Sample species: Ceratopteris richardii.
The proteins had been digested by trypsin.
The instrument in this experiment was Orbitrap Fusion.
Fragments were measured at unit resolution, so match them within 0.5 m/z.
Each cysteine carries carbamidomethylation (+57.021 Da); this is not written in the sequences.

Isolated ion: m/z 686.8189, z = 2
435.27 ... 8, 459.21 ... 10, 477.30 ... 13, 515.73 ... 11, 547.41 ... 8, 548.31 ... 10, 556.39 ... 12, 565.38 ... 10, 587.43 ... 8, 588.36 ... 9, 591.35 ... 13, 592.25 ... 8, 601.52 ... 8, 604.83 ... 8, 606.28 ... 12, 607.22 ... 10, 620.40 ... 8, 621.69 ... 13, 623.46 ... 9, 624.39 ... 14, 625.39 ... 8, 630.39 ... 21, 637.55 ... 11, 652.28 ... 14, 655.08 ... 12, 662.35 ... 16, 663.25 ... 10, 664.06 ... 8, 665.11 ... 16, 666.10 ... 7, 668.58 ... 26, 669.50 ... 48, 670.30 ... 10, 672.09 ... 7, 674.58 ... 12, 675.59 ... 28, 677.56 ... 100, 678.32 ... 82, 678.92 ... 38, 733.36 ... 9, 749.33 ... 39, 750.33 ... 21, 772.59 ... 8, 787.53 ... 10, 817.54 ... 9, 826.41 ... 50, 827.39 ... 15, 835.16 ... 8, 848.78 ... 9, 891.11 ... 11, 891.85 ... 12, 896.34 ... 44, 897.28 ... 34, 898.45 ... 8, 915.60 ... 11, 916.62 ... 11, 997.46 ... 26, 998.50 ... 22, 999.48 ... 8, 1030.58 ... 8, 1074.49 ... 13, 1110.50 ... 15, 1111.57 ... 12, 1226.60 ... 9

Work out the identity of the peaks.
591.35 is y5, 662.35 is y6 +A, 749.33 is y7 +S, 896.34 is y8 +F, 997.46 is y9 +T, 1110.50 is y10 +L, 477.30 is b4, 624.39 is b5 +F, 1226.60 is b11, 459.21 is b4-H2O, 606.28 is b5-H2O, 677.56 is precursor-H2O²⁺, 750.33 is y7 13C, 1111.57 is y10 13C

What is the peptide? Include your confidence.
- FDLTFSAEDEAK [almost certain, 99%]

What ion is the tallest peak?
For m/z 677.56, the assignment is precursor-H2O²⁺: the whole peptide after loss of water.

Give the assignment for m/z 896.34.
m/z 896.34 corresponds to y8, i.e. the last 8 residues (FSAEDEAK), charge 1+.